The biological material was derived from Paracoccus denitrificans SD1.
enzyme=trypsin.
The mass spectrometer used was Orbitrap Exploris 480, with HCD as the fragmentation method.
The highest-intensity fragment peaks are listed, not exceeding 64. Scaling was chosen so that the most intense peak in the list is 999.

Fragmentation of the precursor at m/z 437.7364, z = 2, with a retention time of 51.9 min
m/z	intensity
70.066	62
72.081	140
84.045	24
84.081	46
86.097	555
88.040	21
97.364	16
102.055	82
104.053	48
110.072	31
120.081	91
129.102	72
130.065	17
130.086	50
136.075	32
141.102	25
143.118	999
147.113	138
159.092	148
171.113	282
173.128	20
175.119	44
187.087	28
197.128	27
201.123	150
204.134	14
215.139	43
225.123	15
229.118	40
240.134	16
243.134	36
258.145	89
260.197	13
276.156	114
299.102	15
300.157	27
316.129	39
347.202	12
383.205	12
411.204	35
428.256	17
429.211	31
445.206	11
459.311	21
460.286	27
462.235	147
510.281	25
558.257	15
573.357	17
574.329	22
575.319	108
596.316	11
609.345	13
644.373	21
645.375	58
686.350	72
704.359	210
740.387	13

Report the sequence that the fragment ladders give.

The neutral mass of the precursor (m/z 437.7364, 2+) is 873.458 Da.

The y-ion series, read from the C-terminus, with a start of 19.018 (water plus a proton):
y1 147.113: +128.095 = K
y2 276.156: +129.043 = E
y3 462.235: +186.079 = W
y4 575.319: +113.084 = L/I
y5 704.359: +129.040 = E
From the final y ion to the whole peptide (MH+): 170.11 = maybe A + V, or G + L/I; order not shown

b series read N-terminus first; origin at a proton (1.007):
b2 171.113: +170.106 = maybe A + V, or G + L/I; order not shown
b3 300.157: +129.044 = E

From these steps alone: [170.106]ELWEK. Read L as L or I.

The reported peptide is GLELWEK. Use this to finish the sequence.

170.106 Da is GL, whose residues add up to 170.106.
The whole peptide comes to 873.460 Da, against 873.458 measured.

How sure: very strong
Explained peaks: imm(E-H2O) = 84.045, imm(K-NH3) = 84.081, imm(L/I) = 86.097, imm(E) = 102.055, y1-H2O = 129.102, y1-NH3 = 130.086, a2 = 143.118, y1 = 147.113, imm(W) = 159.092, b2 = 171.113, internal-LE-CO = 215.139, internal-LE-H2O = 225.123, internal-LE = 243.134, y2-H2O = 258.145, y2 = 276.156, b3 = 300.157, internal-WE = 316.129, internal-ELW-H2O = 411.204, internal-ELW = 429.211, y3-NH3 = 445.206, y3 = 462.235, internal-ELWE = 558.257, y4 = 575.319, y5-H2O = 686.350, y5 = 704.359